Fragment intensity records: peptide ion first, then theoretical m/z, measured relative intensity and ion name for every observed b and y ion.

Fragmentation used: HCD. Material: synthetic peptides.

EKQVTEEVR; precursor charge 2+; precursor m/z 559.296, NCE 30
175.119 -> I=9 (y1)
274.187 -> I=21 (y2)
386.203 -> I=23 (b3)
403.230 -> I=7 (y3)
485.272 -> I=6 (b4)
494.775 -> I=24 (y8++)
532.273 -> I=10 (y4)
633.320 -> I=66 (y5)
732.389 -> I=72 (y6)
844.405 -> I=7 (b7)
860.447 -> I=100 (y7)

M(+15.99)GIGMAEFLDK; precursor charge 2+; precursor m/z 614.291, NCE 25
147.113 -> I=6 (y1)
205.064 -> I=20 (b2)
262.140 -> I=8 (y2)
318.148 -> I=57 (b3)
375.170 -> I=5 (b4)
375.224 -> I=4 (y3)
506.210 -> I=4 (b5)
512.263 -> I=2 (y9++)
522.292 -> I=8 (y4)
577.247 -> I=2 (b6)
651.335 -> I=7 (y5)
706.290 -> I=2 (b7)
722.372 -> I=21 (y6)
853.412 -> I=6 (y7)
910.434 -> I=100 (y8)
966.442 -> I=1 (b9)
1023.518 -> I=9 (y9)
1080.539 -> I=8 (y10)

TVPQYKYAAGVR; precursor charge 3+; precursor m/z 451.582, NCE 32
175.119 -> I=12 (y1)
201.123 -> I=30 (b2)
201.627 -> I=1 (y4++)
274.187 -> I=1 (y2)
318.677 -> I=1 (y6++)
331.209 -> I=21 (y3)
382.724 -> I=5 (y7++)
402.246 -> I=35 (y4)
464.256 -> I=10 (y8++)
473.283 -> I=46 (y5)
528.285 -> I=16 (y9++)
576.812 -> I=100 (y10++)
636.346 -> I=67 (y6)
764.441 -> I=43 (y7)
927.505 -> I=80 (y8)
1055.563 -> I=11 (y9)

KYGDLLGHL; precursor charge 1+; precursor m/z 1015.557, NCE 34
269.161 -> I=75 (y2)
292.166 -> I=4 (b2)
326.182 -> I=80 (y3)
349.187 -> I=10 (b3)
439.266 -> I=53 (y4)
464.214 -> I=37 (b4)
552.350 -> I=44 (y5)
577.298 -> I=40 (b5)
667.377 -> I=10 (y6)
690.382 -> I=59 (b6)
724.399 -> I=37 (y7)
747.404 -> I=45 (b7)
884.462 -> I=100 (b8)
887.462 -> I=24 (y8)

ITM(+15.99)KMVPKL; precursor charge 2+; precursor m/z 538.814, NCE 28
132.102 -> I=100 (y1)
215.139 -> I=11 (b2)
260.197 -> I=14 (y2)
357.250 -> I=37 (y3)
431.748 -> I=9 (y7++)
473.267 -> I=23 (b8++)
482.272 -> I=44 (y8++)
621.310 -> I=9 (b5)
720.378 -> I=35 (b6)
862.489 -> I=13 (y7)

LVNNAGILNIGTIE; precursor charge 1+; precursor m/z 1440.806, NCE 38
148.060 -> I=10 (y1)
213.160 -> I=75 (b2)
261.145 -> I=45 (y2)
327.203 -> I=68 (b3)
419.214 -> I=9 (y4)
441.246 -> I=38 (b4)
512.283 -> I=100 (b5)
532.298 -> I=11 (y5)
569.304 -> I=81 (b6)
682.388 -> I=28 (b7)
795.472 -> I=11 (b8)

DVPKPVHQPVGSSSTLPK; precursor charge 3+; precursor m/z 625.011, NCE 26
147.113 -> I=4 (y1)
215.103 -> I=23 (b2)
244.166 -> I=46 (y2)
312.155 -> I=2 (b3)
387.219 -> I=14 (b7++)
438.245 -> I=3 (y9++)
451.248 -> I=96 (b8++)
486.772 -> I=72 (y10++)
499.775 -> I=4 (b9++)
549.309 -> I=12 (b10++)
550.801 -> I=8 (y11++)
619.330 -> I=43 (y12++)
632.361 -> I=4 (y6)
636.372 -> I=3 (b6)
717.391 -> I=71 (y14++)
719.393 -> I=5 (y7)
758.891 -> I=6 (b15++)
773.430 -> I=30 (b7)
776.415 -> I=37 (y8)
781.438 -> I=13 (y15++)
815.433 -> I=6 (b16++)
829.965 -> I=100 (y16++)
875.483 -> I=10 (y9)
901.489 -> I=19 (b8)
972.536 -> I=93 (y10)
1100.595 -> I=2 (y11)